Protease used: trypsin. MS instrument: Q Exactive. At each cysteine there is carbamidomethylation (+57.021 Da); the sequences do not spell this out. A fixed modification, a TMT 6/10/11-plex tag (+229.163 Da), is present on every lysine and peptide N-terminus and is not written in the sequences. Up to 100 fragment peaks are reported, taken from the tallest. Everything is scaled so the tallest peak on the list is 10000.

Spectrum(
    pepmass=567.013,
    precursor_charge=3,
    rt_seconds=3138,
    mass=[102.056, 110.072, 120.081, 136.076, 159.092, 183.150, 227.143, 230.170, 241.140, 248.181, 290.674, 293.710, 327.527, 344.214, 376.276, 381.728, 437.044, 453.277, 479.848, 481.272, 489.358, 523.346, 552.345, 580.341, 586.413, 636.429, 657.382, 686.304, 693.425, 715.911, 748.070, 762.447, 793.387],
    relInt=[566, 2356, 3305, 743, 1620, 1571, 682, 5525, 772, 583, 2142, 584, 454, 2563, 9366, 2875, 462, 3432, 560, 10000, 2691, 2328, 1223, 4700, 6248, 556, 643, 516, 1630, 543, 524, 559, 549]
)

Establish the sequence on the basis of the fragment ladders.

The neutral mass is 1698.017 Da for the 3+ precursor at m/z 567.013.

Starting from water plus a proton (19.018), the y series reads from the C-terminus:
y1 376.276: +357.258 = K(+229.16)
y2 489.358: +113.082 = L/I
y3 586.413: +97.055 = P
Going from the last y ion to the whole peptide (MH+): 1112.61 = an unassigned stretch

b series from the N-terminal end, starting value H+ (1.007):
b1 344.214: +343.207 = N with the terminal +229.16
b2 481.272: +137.058 = H
b3 580.341: +99.069 = V
b4 693.425: +113.084 = L/I

Joining the ladders at b 693.425 and y 586.413: 420.19 = an unassigned stretch

Combined: NHVL[420.19 Da]PLK. These steps give only the mass of each gap. Read L as L or I.

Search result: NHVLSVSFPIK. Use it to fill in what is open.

SVSF accounts for the 420.19 gap (calc. 420.201).
The peptide's calculated mass is 1698.023 Da.

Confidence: very strong, 99%
Matched peaks:
110.07	immonium H
120.08	immonium F
230.17	cleaved tag
241.14	b2++
290.67	b3++
293.71	y3++
344.21	b1+
376.28	y1+
381.73	b5-H2O++
453.28	a2+
481.27	b2+
489.36	y2+
552.35	a3+
580.34	b3+
586.41	y3+
693.43	b4+
762.45	b5-H2O+